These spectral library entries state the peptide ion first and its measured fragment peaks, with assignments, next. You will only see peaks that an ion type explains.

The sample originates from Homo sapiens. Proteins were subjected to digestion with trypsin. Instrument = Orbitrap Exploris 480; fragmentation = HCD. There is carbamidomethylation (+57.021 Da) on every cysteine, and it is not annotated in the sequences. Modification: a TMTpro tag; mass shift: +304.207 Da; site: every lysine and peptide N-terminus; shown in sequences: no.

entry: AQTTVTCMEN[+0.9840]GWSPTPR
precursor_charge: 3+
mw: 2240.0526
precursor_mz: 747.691
productMz: [159.091, 175.119, 255.145, 262.085, 272.171, 305.214, 376.251, 470.272, 504.309, 557.303, 587.347, 605.357, 688.394, 706.405, 743.382, 800.404, 805.472, 888.509, 906.520, 915.430, 1044.473, 1175.513, 1335.543, 1436.593]
y: [32, 27, 41, 21, 43, 18, 40, 43, 40, 55, 20, 44, 67, 100, 29, 85, 42, 22, 31, 85, 64, 29, 17, 18]
ann: ["immonium W", "y1", "y2-17", "internal TC", "y2", "whole tag", "b1", "y4", "b2", "y5", "b3-18", "b3", "b4-18", "b4", "y6", "y7", "b5", "b6-18", "b6", "y8", "y9", "y10", "y11", "y12"]
Reliability: 99%

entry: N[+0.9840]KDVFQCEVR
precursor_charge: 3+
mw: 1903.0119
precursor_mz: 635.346
productMz: [120.081, 158.092, 175.119, 274.187, 305.214, 420.241, 484.288, 533.821, 607.353, 742.895, 815.921, 838.379, 937.454]
y: [41, 16, 98, 72, 59, 88, 39, 21, 100, 79, 20, 16, 92]
ann: ["immonium F", "y1-17", "y1", "y2", "whole tag", "b1", "b3^2", "b4^2", "b5^2", "y9^2", "b8^2", "y6", "y7"]
Reliability: 98%

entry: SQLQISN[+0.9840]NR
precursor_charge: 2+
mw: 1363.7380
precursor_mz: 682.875
productMz: [158.092, 175.119, 272.135, 289.161, 305.214, 386.178, 392.246, 404.188, 491.221, 520.304, 633.388, 761.444, 874.528, 1076.590]
y: [4, 22, 16, 100, 9, 4, 5, 4, 3, 8, 5, 13, 5, 14]
ann: ["y1-17", "y1", "y2-17", "y2", "whole tag", "y3-18", "b1", "y3", "y4", "b2", "b3", "b4", "b5", "b7"]
Reliability: 99%

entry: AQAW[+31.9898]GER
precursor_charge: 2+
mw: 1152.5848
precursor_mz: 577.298
productMz: [112.087, 158.092, 175.119, 305.214, 348.256, 361.182, 376.251, 476.314, 504.309, 547.351, 561.240, 562.223, 568.292, 575.346, 632.279]
y: [14, 25, 100, 53, 12, 34, 54, 22, 81, 22, 32, 53, 11, 52, 10]
ann: ["immonium R-17", "y1-17", "y1", "whole tag", "a1", "y3", "b1", "a2", "b2", "a3", "y4-18", "y4-17", "precursor-18^2", "b3", "y5-18"]
Reliability: 90%

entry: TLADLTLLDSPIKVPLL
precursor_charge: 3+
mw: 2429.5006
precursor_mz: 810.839
productMz: [183.149, 197.128, 211.144, 245.186, 305.214, 342.238, 406.262, 519.346, 532.376, 590.382, 643.445, 705.409, 730.477, 742.513, 818.492, 901.529, 919.540, 995.607, 1032.625, 1083.742, 1145.709, 1260.734]
y: [45, 15, 35, 12, 28, 29, 14, 15, 13, 27, 33, 100, 18, 43, 39, 71, 52, 13, 21, 14, 10, 12]
ann: ["internal PI-28", "internal VP", "internal PI", "y2", "whole tag", "y3", "b1", "b2", "internal KV", "b3", "internal PIK", "b4", "internal SPIK", "internal PIKV", "b5", "b6-18", "b6", "b13^2", "b7", "y7", "b8", "b9"]
Reliability: 99%